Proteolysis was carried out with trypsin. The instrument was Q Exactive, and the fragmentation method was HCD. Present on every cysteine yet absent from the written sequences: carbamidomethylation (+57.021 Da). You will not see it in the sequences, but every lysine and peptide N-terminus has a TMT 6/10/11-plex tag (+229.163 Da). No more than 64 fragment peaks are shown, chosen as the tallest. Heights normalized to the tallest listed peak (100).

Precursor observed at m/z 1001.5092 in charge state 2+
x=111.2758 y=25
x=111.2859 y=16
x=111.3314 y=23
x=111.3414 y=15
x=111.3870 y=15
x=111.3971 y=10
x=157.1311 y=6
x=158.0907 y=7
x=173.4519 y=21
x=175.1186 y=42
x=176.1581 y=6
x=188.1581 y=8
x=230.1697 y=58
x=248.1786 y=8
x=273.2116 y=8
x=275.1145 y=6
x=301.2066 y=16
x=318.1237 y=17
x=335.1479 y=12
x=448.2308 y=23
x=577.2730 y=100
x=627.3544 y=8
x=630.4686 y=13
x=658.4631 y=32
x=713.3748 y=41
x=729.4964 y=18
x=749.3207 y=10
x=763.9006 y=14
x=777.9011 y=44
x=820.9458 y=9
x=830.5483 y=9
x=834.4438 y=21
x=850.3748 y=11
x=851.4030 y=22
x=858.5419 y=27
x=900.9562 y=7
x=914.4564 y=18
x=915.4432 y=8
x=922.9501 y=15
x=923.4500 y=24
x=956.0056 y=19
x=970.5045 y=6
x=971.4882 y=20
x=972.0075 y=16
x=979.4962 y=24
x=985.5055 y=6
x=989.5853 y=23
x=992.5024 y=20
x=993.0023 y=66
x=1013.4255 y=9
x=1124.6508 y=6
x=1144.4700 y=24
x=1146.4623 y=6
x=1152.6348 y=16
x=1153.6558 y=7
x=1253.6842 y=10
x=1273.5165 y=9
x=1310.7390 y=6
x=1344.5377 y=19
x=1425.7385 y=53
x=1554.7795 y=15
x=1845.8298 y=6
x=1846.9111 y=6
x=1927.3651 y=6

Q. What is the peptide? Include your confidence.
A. AKAEMYTGDEICR
Certainty: 0.99

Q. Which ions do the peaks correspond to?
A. y1-NH3 = 158.0907, y1 = 175.1186, intact tag = 230.1697, a1 = 273.2116, b1 = 301.2066, y2-NH3 = 318.1237, y2 = 335.1479, y3 = 448.2308, y4 = 577.2730, b7(2+) = 627.3544, a2 = 630.4686, b2 = 658.4631, b9(2+) = 713.3748, b3 = 729.4964, y6 = 749.3207, b10(2+) = 777.9011, a4 = 830.5483, b11(2+) = 834.4438, y7 = 850.3748, y12(2+) = 851.4030, b4 = 858.5419, b12(2+) = 914.4564, b5 = 989.5853, parent-H2O(2+) = 992.5024, parent-NH3(2+) = 993.0023, y8 = 1013.4255, a6 = 1124.6508, y9 = 1144.4700, b6 = 1152.6348, b7 = 1253.6842, y10 = 1273.5165, y11 = 1344.5377, b9 = 1425.7385, b10 = 1554.7795